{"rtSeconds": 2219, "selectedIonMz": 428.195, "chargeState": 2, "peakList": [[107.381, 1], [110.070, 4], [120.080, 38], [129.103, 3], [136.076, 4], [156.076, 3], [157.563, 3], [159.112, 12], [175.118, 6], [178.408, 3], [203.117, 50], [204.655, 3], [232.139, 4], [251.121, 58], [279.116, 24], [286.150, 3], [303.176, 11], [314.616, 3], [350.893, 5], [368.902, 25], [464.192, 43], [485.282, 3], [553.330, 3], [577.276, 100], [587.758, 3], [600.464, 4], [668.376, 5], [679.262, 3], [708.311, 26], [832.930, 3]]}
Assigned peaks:
175.118 y1
464.192 y3
577.276 y4
708.311 y5
279.116 b2
251.121 a2
120.080 F immonium
Top candidate: FMLEC(+57.02)R
Confidence: about even
Lower-ranked matches: FLMEC(+57.02)R (less likely)
These differ by one swap of neighbours.

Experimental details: Frag. method: HCD. Sample: chemically synthesised peptides.